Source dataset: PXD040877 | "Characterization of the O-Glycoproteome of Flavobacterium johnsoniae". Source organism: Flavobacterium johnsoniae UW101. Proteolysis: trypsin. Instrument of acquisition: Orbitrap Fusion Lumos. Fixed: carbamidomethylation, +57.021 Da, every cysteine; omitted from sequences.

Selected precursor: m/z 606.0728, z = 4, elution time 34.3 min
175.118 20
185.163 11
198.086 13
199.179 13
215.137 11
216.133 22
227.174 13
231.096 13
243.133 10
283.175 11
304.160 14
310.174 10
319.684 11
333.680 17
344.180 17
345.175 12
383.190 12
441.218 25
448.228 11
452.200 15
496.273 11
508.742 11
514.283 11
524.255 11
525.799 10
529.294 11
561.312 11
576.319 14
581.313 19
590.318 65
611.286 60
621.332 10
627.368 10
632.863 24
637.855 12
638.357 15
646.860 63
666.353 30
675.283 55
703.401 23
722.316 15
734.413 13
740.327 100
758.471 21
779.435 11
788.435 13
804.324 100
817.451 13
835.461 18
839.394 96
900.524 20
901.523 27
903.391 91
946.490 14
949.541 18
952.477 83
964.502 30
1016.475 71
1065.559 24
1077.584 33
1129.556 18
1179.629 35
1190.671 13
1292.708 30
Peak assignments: y1 +R at 175.118 | y2 +E at 304.160 | y3 +H at 441.218 | y5 +SM(ox) at 675.283 | y6 +E at 804.324 | y7 +V at 903.391 | y7++ at 452.200 | y8 +L at 1016.475 | y8++ at 508.742 | y9 +I at 1129.556 | b2 +SK at 216.133 | b3 +E at 345.175 | b5 +IA at 529.294 | b6 +H at 666.353 | b6++ at 333.680 | b7 +L at 779.435 | b9 +GL at 949.541 | b10++ +T at 525.799 | b11 +E at 1179.629 | b11++ at 590.318 | b12 +L at 1292.708 | b12++ at 646.860 | b13++ +I at 703.401 | y4-CH4SO at 524.255 | y5-CH4SO at 611.286 | y6-CH4SO at 740.327 | y7-CH4SO at 839.394 | y8-CH4SO at 952.477 | y9-CH4SO at 1065.559 | b11-H2O++ at 581.313 | b12-H2O++ at 637.855 | a6 at 638.357 | internal LI-CO at 199.179 | internal LT at 215.137 | internal LI at 227.174 | internal TE at 231.096 | internal EI at 243.133 | internal LTE at 344.180
Leading candidate: SKEIAHLGLTELILVESM(ox)HER
Estimated confidence: confident
Next best: n/a
Formula: C105H177N29O34S
Precursor error: -4.6 ppm
Share of listed intensity explained: 76%
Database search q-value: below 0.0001
Protein match: Cytokinin riboside 5'-monophosphate phosphoribohydrolase (Fjoh_4702, A5FAR5)
Residues: 70-90
Taxon: Flavobacterium johnsoniae
Observed mass: 2420.262 Da
Residues the ladder does not order: S1-K2, I4-A5, G8-L9, S17-M18